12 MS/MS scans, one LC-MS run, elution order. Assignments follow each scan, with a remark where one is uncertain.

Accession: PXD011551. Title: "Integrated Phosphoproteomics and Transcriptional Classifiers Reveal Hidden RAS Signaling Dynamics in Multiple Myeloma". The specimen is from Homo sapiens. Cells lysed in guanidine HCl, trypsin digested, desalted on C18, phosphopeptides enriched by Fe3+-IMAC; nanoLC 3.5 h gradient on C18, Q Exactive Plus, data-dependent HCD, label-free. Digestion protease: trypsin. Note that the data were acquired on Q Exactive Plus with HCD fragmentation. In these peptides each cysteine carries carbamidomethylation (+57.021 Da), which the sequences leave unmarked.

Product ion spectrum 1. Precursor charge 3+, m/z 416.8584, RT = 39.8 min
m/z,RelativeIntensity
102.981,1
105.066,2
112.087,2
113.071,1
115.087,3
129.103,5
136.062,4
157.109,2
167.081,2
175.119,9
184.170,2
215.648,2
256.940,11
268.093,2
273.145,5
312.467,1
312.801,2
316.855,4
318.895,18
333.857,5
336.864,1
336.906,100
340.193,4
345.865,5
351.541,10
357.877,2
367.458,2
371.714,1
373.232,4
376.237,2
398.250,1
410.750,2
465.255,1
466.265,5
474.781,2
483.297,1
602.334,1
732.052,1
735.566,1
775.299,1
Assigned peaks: y1 +R 175.12 | b2 2+ +KK 129.10 | b5 +CDY(+79.97) 775.30 | y1-H2O 157.11 | imm R-NH3 112.09
Suggested sequence: KKCDY(+79.97)WIR
Probability correct: 0.90
PTMs: phosphorylation on Y5 | Chemical formula: C53H82N15O16PS | Precursor error: +0.9 ppm | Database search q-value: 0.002 | Measured neutral mass: 1247.553 Da

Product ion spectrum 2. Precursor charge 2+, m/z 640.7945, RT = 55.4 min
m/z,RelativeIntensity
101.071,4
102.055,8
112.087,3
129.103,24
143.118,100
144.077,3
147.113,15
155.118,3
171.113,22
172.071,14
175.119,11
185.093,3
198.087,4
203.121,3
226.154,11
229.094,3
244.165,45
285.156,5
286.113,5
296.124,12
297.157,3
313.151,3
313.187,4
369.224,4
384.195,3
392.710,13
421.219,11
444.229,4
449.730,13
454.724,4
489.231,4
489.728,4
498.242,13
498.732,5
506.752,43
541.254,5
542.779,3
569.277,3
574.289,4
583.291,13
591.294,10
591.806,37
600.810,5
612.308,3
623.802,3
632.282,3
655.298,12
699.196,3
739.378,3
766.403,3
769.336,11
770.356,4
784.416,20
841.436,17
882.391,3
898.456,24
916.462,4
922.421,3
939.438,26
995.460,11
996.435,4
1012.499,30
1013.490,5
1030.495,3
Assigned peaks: y1 +K 147.11 | y2 +P 244.17 | y7 882.39 | y9 +GG 996.44 | b2 +GI 171.11 | b3 +N 285.16 | b8 739.38 | y1-H2O 129.10 | y2-H2O 226.15 | y3-H3PO4 313.19 | y4-H3PO4 444.23 | y7-H3PO4 784.42 | y7-H3PO4 2+ 392.71 | y8-H3PO4 841.44 | y8-H3PO4 2+ 421.22 | y9-H3PO4 898.46 | y9-H3PO4 2+ 449.73 | y10-H3PO4 1012.50 | y10-H3PO4 2+ 506.75 | b10-H3PO4 939.44 | a2 143.12 | prec-H3PO4 2+ 591.81 | prec-NH3 2+ 632.28 | int(NG-CO) 144.08 | int(NG) 172.07 | int(PS) 185.09 | int(NGG) 229.09 | imm R-NH3 112.09
Suggested sequence: GINGGPSRMS(+79.97)PK
Probability correct: 0.98
PTMs: phosphorylation on S10 | Chemical formula: C49H86N17O19PS | Precursor error: +0.0 ppm | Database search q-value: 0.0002 | Measured neutral mass: 1279.574 Da

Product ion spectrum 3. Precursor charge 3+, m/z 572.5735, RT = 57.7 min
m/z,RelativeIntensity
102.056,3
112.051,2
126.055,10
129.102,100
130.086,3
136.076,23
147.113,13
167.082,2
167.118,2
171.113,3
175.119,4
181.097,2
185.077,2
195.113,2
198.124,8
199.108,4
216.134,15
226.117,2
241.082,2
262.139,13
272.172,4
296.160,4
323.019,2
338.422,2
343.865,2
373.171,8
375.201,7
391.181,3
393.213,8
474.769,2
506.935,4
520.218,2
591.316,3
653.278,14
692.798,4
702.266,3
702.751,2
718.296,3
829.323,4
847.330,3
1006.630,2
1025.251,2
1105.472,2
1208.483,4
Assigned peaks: y1 +K 147.11 | y2 +D 262.14 | y3 +E 391.18 | y4 +E 520.22 | y11 2+ 702.27 | b2 +SK 216.13 | y1-H2O 129.10 | y1-NH3 130.09 | y3-H2O 373.17 | y6-H3PO4 718.30 | y7-H3PO4 847.33 | y10-H3PO4 1208.48 | y11-H3PO4 2+ 653.28 | b2-H2O 198.12 | b2-NH3 199.11 | b3-NH3 296.16 | b4-NH3 393.21 | b6-NH3 591.32 | int(PP-CO) 167.12 | int(PP) 195.11 | imm E 102.06 | imm Y 136.08
Suggested sequence: SKPPPTYES(+79.97)EEEDK
Probability correct: 0.90
Other possibilities: SKPPPT(+79.97)YESEEEDK 0.10
The peaks do not settle the modification site.
PTMs: phosphorylation on S9 | Chemical formula: C70H107N16O32P | Precursor error: +0.7 ppm | Measured neutral mass: 1714.699 Da

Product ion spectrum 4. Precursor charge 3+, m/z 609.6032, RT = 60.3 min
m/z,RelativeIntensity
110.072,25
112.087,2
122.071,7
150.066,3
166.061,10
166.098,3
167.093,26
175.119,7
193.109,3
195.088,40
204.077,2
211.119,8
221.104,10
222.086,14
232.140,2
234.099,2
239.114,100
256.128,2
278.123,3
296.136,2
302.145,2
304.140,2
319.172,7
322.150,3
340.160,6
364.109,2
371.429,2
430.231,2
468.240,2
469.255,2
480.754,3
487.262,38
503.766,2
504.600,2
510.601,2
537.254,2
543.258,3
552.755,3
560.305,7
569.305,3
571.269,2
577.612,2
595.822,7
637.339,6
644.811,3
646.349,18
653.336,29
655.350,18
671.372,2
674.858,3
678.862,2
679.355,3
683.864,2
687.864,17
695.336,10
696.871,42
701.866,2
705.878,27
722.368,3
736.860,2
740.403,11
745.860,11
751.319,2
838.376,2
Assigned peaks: y1 +R 175.12 | y2 +G 232.14 | y3 +S 319.17 | y5 +PA 487.26 | y7 +PS(+79.97) 751.32 | b2 +TH 239.11 | b3 +T 340.16 | y3-NH3 302.15 | y5-H2O 469.26 | y7-H3PO4 653.34 | y11-H3PO4 2+ 552.76 | y13-H3PO4 2+ 644.81 | y14-H3PO4 2+ 695.34 | y15-H3PO4 2+ 745.86 | b2-H2O 221.10 | b3-H2O 322.15 | a2 211.12 | int(PAS) 256.13 | imm H 110.07 | imm R-NH3 112.09
Suggested sequence: THTTALAGRS(+79.97)PS(+79.97)PASGR
Probability correct: 0.90
Other possibilities: THTT(+79.97)ALAGRSPS(+79.97)PASGR 0.10
The peaks do not settle the modification site.
PTMs: phosphorylation on S10 and phosphorylation on S12 | Chemical formula: C68H117N25O30P2 | Precursor error: +0.2 ppm | Measured neutral mass: 1825.788 Da

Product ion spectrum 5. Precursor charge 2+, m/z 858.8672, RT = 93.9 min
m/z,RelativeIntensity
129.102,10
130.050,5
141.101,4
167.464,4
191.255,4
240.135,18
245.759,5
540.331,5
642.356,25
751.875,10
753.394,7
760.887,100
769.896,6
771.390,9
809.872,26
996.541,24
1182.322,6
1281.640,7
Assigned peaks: y5 642.36 | y6 +E 771.39 | y8 +PK 996.54 | y6-H2O 753.39 | y11-H3PO4 1281.64 | b2-H3PO4 240.14 | prec-H3PO4 2+ 809.87
Suggested sequence: (+42.01)-S(+79.97)KSES(+79.97)PKEPEQLR
Probability correct: 0.65
Other possibilities: (+42.01)-S(+79.97)KS(+79.97)ESPKEPEQLR 0.15; (+42.01)-SKS(+79.97)ES(+79.97)PKEPEQLR 0.05
The peaks do not settle the modification site.
Measured neutral mass: 1715.720 Da

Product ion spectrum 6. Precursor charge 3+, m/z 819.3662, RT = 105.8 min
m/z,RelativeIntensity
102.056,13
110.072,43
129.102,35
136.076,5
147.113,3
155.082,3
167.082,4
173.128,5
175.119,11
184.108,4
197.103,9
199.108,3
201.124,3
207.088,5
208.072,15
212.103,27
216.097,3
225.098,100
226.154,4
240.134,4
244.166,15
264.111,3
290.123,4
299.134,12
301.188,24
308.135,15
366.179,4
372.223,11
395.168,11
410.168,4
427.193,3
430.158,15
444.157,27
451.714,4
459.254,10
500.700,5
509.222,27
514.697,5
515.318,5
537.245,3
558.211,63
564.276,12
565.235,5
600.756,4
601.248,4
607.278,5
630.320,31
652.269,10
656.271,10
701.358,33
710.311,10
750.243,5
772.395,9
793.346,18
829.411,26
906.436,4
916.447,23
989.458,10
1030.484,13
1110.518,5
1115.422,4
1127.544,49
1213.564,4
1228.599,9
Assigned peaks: y1 +K 147.11 | y2 +P 244.17 | y3 +G 301.19 | y4 +A 372.22 | y5 +S 459.25 | y7 +GN 630.32 | y8 +A 701.36 | y9 +A 772.40 | y10 +G 829.41 | y11 +S 916.45 | y12 +N 1030.48 | y13 +P 1127.54 | y13 2+ 564.28 | y14 +T 1228.60 | b2 +SH 225.10 | b7 750.24 | b8 2+ +H 444.16 | b9 2+ +L 500.70 | b10 +D 1115.42 | b10 2+ 558.21 | y1-H2O 129.10 | y2-H2O 226.15 | y13-NH3 1110.52 | b2-H2O 207.09 | b3-H2O 308.14 | b4-H3PO4 395.17 | b7-H3PO4 652.27 | b9-H3PO4 2+ 451.71 | b10-H3PO4 2+ 509.22 | b12-H2O 2+ 656.27 | a2 197.10 | int(GP) 155.08 | int(PN-CO) 184.11 | int(TP) 199.11 | int(PN) 212.10 | int(SGA) 216.10 | int(PNS) 299.13 | int(HLD) 366.18 | int(PNSGA) 427.19 | imm E 102.06 | imm H 110.07
Suggested sequence: SHTS(+79.97)EGAHLDITPNSGAAGNSAGPK
Probability correct: 0.50
Other possibilities: SHT(+79.97)SEGAHLDITPNSGAAGNSAGPK 0.45
The peaks do not settle the modification site.
Measured neutral mass: 2455.077 Da

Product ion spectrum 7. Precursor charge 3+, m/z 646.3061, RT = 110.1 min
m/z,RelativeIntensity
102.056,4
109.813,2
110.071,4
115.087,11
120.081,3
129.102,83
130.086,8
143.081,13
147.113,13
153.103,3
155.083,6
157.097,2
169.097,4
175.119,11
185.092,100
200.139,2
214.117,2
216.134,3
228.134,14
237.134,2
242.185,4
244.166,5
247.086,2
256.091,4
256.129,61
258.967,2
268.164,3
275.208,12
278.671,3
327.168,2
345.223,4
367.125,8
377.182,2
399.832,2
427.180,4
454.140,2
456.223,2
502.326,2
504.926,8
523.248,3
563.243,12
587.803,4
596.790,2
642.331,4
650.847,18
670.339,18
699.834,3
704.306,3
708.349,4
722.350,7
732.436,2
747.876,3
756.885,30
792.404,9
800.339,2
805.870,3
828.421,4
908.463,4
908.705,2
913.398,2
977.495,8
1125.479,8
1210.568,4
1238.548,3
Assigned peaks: y1 +K 147.11 | y2 +K 275.21 | y11 2+ 699.83 | y13 2+ +PD 805.87 | b2 +(+42.01)-AA 185.09 | b3 +A 256.13 | b4 +A 327.17 | y1-H2O 129.10 | y1-NH3 130.09 | y11-H3PO4 2+ 650.85 | y13-H3PO4 2+ 756.89 | y14-H3PO4 2+ 792.40 | a2 157.10 | a3 228.13 | int(AA-CO) 115.09 | int(AA) 143.08 | int(AP) 169.10 | int(AAA) 214.12 | int(LK) 242.19 | int(PDSR) 456.22 | imm E 102.06
Suggested sequence: (+42.01)-AAAAPDSRVS(+79.97)EEENLKK
Probability correct: 0.55
Other possibilities: (+42.01)-AAAAPDS(+79.97)RVSEEENLKK 0.40
The peaks do not settle the modification site.
Measured neutral mass: 1935.896 Da

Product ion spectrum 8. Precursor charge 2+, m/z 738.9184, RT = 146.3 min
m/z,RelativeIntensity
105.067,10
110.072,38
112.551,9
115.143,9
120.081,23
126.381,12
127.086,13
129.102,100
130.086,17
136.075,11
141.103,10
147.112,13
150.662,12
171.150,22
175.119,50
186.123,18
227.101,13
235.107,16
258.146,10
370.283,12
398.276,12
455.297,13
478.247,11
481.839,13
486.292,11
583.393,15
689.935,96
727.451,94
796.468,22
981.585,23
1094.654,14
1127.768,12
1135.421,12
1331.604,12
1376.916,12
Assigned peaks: y1 +R 175.12 | y7 727.45 | b2 +KG 186.12 | b4 +VL 398.28 | b5 +G 455.30 | b6 +K 583.39 | y8-H3PO4 796.47 | y10-H3PO4 981.59 | a4 370.28 | prec-H3PO4 2+ 689.94
Suggested sequence: KGVLGKS(+79.97)PLSALAR
Probability correct: 0.99
PTMs: phosphorylation on S7 | Chemical formula: C62H114N19O20P | Precursor error: -0.2 ppm | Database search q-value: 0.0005 | Measured neutral mass: 1475.822 Da

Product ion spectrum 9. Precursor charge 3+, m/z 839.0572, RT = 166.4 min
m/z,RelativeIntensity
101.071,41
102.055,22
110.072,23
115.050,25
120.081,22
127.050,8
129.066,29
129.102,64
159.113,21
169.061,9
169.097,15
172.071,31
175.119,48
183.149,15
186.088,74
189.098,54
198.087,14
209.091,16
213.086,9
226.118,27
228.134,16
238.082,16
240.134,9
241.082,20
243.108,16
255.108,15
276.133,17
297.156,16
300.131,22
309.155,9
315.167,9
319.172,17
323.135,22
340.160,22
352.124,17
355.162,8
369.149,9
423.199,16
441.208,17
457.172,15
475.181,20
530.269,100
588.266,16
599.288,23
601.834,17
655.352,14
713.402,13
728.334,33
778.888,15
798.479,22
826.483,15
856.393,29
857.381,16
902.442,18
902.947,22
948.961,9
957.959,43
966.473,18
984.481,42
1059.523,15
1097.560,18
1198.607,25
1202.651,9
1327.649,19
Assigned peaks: y1 +R 175.12 | y3 +GS 319.17 | y5 +PN 530.27 | b2 +GG 115.05 | b3 +G 172.07 | b4 +Q 300.13 | y6-H3PO4 599.29 | y7-H3PO4 728.33 | y8-H3PO4 856.39 | y9-H3PO4 984.48 | y16-H3PO4 2+ 902.44 | y17-H3PO4 2+ 966.47 | y19-H3PO4 2+ 1059.52 | b5-H2O 369.15 | int(GGQ) 243.11 | int(QSV-H2O) 297.16 | int(QSV) 315.17 | imm Q 101.07 | imm E 102.06 | imm F 120.08 | y16-H3PO4 2+ 13C 902.95
Suggested sequence: GGGQSVQFTDIETLKQES(+79.97)PNGSR
Probability correct: 0.99
PTMs: phosphorylation on S18 | Chemical formula: C101H164N31O42P | Precursor error: +4.4 ppm | Measured neutral mass: 2514.150 Da

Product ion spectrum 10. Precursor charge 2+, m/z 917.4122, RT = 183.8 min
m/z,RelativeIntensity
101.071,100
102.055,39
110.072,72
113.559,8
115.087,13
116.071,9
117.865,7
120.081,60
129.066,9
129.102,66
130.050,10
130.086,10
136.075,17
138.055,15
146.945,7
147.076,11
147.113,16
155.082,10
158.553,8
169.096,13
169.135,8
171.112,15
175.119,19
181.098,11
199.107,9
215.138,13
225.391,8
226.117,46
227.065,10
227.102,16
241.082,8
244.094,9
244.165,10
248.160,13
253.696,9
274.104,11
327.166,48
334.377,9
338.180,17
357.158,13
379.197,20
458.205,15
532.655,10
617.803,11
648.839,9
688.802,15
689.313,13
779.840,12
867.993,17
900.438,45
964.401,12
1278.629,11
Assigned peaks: y1 +K 147.11 | y2 +T 248.16 | y8 900.44 | y12 2+ 688.80 | b2 +TP 199.11 | b3 +Q 327.17 | b4 +M 458.21 | y1-H2O 129.10 | y1-NH3 130.09 | y12-H3PO4 1278.63 | b2-H2O 181.10 | a2 171.11 | int(PQM) 357.16 | imm Q 101.07 | imm F 120.08
Suggested sequence: TPQMPPTT(+79.97)PSSSFFTK
Probability correct: 0.70
Other possibilities: TPQMPPT(+79.97)TPSSSFFTK 0.20
The peaks do not settle the modification site.
Measured neutral mass: 1832.810 Da

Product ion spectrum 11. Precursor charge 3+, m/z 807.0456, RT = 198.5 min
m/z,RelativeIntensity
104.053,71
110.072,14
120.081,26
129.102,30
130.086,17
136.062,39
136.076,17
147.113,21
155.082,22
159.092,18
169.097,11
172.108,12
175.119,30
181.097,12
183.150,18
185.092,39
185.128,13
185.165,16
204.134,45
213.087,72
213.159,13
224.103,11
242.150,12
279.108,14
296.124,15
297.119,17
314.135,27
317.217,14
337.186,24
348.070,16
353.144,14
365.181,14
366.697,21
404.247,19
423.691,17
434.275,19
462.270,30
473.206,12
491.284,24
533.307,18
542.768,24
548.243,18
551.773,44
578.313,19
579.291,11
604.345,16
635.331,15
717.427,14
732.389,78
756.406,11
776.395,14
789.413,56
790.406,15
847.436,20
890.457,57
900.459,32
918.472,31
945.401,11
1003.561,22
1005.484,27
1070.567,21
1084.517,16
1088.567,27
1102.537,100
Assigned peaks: y1 +K 147.11 | y2 +G 204.13 | y3 +L 317.22 | y4 +S 404.25 | y5 +S 491.28 | y6 +S 578.31 | y7 +G 635.33 | y8 +P 732.39 | y8 2+ 366.70 | y9 +G 789.41 | y10 +T 890.46 | y11 +D 1005.48 | y12 +P 1102.54 | y12 2+ 551.77 | b10 945.40 | y1-H2O 129.10 | y1-NH3 130.09 | y12-H2O 1084.52 | y12-H2O 2+ 542.77 | b9-H3PO4 776.40 | b10-H3PO4 847.44 | b11-H3PO4 918.47 | b13-H3PO4 1088.57 | int(PG) 155.08 | int(PD-CO) 185.09 | int(IA) 185.13 | int(PD) 213.09 | int(ALG) 242.15 | int(PDT-H2O) 296.12 | int(PDT) 314.14 | int(PPGPI) 462.27 | int(PPGPIA) 533.31 | imm M 104.05
Suggested sequence: GSST(+79.97)PPGPIAALGMPDTGPGSSSLGK
Probability correct: 0.65
Other possibilities: GSS(+79.97)TPPGPIAALGMPDTGPGSSSLGK 0.25; GS(+79.97)STPPGPIAALGMPDTGPGSSSLGK 0.10
The peaks do not settle the modification site.
Measured neutral mass: 2418.115 Da

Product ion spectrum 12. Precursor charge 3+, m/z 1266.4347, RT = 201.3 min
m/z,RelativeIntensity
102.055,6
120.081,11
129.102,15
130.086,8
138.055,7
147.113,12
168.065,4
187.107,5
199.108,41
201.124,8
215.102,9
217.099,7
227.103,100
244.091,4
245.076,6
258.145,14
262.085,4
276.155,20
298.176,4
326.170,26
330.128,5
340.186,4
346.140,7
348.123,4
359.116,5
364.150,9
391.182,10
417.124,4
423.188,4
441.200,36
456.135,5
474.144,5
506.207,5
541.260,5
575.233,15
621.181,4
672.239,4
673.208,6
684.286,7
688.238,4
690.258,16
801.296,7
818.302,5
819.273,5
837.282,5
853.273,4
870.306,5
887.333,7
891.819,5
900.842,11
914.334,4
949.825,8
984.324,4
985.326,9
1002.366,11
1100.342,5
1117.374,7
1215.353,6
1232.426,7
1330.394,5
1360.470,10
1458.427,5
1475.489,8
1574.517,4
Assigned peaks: y1 +K 147.11 | y2 +E 276.16 | y3 +D 391.18 | y4 +D 506.21 | y5 +S(+79.97) 673.21 | b3 +FSE 364.15 | b7 870.31 | y1-H2O 129.10 | y1-NH3 130.09 | y2-H2O 258.15 | y5-H3PO4 575.23 | y6-H3PO4 690.26 | y9-H3PO4 1100.34 | y11-H3PO4 1330.39 | y17-H3PO4 2+ 949.83 | b2-H2O 217.10 | b3-H2O 346.14 | b8-NH3 984.32 | int(DGA) 244.09 | int(DLP) 326.17 | int(DVD) 330.13 | int(LPE) 340.19 | int(SEM) 348.12 | int(GGDE) 359.12 | int(GDED) 417.12 | int(PEVD) 441.20 | imm E 102.06 | imm F 120.08
Suggested sequence: FSEMM(+15.99)NNMGGDEDVDLPEVDGADDDS(+79.97)QDS(+79.97)DDEK
Probability correct: 0.55
Other possibilities: FSEM(+15.99)MNNMGGDEDVDLPEVDGADDDS(+79.97)QDS(+79.97)DDEK 0.30; FSEMMNNM(+15.99)GGDEDVDLPEVDGADDDS(+79.97)QDS(+79.97)DDEK 0.05
The peaks do not settle the modification site.
Measured neutral mass: 3796.282 Da